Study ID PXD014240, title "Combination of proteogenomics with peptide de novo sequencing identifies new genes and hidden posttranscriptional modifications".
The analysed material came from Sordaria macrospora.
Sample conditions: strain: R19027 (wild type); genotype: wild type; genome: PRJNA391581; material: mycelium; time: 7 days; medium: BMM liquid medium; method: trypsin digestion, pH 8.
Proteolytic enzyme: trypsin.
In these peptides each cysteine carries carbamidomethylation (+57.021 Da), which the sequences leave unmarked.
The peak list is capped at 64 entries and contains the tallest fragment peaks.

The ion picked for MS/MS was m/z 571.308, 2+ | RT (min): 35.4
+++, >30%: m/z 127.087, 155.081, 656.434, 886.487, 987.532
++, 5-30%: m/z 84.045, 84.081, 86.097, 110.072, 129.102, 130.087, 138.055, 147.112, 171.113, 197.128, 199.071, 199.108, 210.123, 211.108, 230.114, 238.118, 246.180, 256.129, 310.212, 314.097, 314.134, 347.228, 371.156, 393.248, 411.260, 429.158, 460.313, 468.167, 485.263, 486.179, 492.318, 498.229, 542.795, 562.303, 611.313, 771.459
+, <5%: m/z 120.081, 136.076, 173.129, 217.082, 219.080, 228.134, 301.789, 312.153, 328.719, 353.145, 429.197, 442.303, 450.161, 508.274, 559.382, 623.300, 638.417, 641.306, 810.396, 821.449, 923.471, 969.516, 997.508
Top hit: GPTDDPVLTVK, 99%
Modifications: none | Explained intensity: 82% | Bond coverage: 10 of 10 | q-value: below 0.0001 | From protein: Uncharacterized protein (SMACR_08187, A0A8S8ZLK3) | Residues: 885-895 | Observed mass: 1140.601 Da | Specificity: one end was not made by the enzyme | Order not fixed by the main ion series: none
Annotation:
84.081 → imm K-NH3
86.097 → imm L/I
127.087 → a2
129.102 → y1-H2O
130.087 → y1-NH3
147.112 → y1
155.081 → b2
171.113 → PT-CO internal
197.128 → PV internal
199.071 → TD-H2O internal
199.108 → PT internal
217.082 → TD internal
228.134 → a3
238.118 → b3-H2O
246.180 → y2
256.129 → b3
310.212 → PVL internal
312.153 → DPV internal
314.134 → PTD internal
328.719 → y6²⁺
347.228 → y3
353.145 → b4-H2O
371.156 → b4
411.260 → PVLT internal
429.158 → PTDD internal
442.303 → y4-H2O
460.313 → y4
468.167 → b5-H2O
485.263 → y9-H2O²⁺
486.179 → b5
542.795 → y10²⁺
559.382 → y5
562.303 → precursor-H2O²⁺
638.417 → y6-H2O
656.434 → y6
771.459 → y7
886.487 → y8
969.516 → y9-H2O
987.532 → y9